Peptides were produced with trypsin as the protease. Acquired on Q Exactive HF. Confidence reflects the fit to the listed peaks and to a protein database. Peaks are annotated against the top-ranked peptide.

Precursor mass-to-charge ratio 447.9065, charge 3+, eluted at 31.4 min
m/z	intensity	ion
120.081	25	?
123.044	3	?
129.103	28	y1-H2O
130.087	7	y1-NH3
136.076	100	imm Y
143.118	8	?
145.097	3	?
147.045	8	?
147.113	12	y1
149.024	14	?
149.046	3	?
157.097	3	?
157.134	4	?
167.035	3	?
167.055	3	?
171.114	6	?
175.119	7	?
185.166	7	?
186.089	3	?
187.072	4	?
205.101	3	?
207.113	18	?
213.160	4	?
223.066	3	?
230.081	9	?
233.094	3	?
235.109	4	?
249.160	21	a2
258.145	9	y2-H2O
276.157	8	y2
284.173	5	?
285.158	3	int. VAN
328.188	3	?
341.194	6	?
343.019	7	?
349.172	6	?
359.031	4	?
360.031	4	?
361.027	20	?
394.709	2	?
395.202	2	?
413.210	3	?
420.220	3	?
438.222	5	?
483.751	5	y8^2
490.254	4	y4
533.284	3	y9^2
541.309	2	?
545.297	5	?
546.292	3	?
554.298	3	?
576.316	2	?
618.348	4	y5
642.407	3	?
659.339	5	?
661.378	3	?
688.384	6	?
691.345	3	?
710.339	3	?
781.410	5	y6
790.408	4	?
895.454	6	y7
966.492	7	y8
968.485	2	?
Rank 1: YIVANYKVDEK
Match probability: 99%
Formula: C62H96N14O19
Mass error: +0.0 ppm
Neutral mass: 1340.698 Da